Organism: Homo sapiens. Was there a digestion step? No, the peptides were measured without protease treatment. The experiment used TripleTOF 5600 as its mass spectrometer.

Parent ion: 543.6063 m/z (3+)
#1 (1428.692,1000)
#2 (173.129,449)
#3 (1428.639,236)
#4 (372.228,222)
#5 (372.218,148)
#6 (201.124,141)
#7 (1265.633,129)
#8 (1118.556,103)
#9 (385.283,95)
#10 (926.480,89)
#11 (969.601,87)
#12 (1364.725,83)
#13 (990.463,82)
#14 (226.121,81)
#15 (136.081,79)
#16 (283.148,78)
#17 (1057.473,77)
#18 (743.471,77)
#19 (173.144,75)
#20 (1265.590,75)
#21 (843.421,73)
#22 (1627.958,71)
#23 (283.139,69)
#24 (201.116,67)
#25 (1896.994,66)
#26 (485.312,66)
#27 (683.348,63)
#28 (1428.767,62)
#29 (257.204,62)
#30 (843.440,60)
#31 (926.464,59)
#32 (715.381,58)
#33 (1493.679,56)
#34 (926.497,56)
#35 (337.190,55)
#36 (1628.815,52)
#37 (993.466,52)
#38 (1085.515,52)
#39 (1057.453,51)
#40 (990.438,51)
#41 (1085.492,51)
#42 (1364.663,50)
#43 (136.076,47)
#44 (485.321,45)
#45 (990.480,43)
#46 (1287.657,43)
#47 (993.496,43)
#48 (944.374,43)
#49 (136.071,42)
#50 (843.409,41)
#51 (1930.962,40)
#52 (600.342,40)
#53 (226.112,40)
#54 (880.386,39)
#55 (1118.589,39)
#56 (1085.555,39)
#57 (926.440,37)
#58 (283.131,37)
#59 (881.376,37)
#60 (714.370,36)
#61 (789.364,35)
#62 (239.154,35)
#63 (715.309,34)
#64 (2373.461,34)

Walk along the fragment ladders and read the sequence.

Precursor (3+) at m/z 543.6063: neutral mass 1627.797 Da.

y-ion ladder, read starting at the C-terminus, from H2O plus a proton (19.018):
y? 372.228: +353.210 = a gap, left open
y? 485.312: +113.084 = L/I
y? 600.342: +115.030 = D
y? 714.370: +114.028 = N
y? 843.421: +129.051 = E
y? 990.463: +147.042 = M(+15.99)
y? 1118.556: +128.093 = K
y? 1265.633: +147.077 = F
y? 1428.692: +163.059 = Y
Gap from the last y ion to MH+: 200.11 = tentatively L/I + S, or T + V, order unknown

Together the steps give {200.11}YFKM[Oxidation]ENDL{353.210}, with each open stretch written as its mass. L = Leu or Ile.

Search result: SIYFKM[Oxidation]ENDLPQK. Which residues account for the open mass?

The gap of 200.11 is SI, calculated 200.116.
The gap of 353.210 is PQK, calculated 353.206.
Whole peptide: calculated 1627.792 Da, measured 1627.797.

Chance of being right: 0.99
Interpreted peaks: {"136.076": "Y immonium", "173.129": "a2+", "201.124": "b2+", "226.121": "internal-PQ", "372.228": "y3+", "485.312": "y4+", "600.342": "y5+", "714.370": "y6+", "843.421": "y7+", "926.464": "y8-CH4SO+", "990.463": "y8+", "1118.556": "y9+", "1265.633": "y10+", "1428.692": "y11+", "1628.815": "prec+"}